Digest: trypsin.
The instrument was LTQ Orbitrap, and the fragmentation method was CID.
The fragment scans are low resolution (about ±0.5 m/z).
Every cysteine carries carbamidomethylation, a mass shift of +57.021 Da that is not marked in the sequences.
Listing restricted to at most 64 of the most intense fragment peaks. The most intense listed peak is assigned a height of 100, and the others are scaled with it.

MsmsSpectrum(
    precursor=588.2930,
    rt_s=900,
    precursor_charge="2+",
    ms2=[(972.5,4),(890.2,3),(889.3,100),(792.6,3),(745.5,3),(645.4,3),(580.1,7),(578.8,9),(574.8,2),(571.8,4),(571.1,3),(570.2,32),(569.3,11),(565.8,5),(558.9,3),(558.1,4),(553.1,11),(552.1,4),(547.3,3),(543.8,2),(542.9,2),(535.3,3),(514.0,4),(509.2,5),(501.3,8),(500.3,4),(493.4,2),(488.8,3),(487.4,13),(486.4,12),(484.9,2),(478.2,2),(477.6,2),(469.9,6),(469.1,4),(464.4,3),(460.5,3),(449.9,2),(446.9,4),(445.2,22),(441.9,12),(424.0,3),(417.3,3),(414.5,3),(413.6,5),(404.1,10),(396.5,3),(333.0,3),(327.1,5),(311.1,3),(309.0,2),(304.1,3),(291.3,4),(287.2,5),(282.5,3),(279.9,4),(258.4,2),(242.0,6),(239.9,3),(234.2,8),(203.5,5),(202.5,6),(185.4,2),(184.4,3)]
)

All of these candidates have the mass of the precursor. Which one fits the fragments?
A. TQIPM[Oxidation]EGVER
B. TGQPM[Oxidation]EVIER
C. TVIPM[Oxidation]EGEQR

B - TGQPM[Oxidation]EVIER. Matched fragment ions of the b and y series: 3 for A, 9 for B and 2 for C.

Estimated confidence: firm, 99%
Fragment assignments: 304.1: y(2), 417.3: y(3), 445.2: y(7)^2+, 645.4: y(5), 889.3: y(7), 890.2: y(7) 13C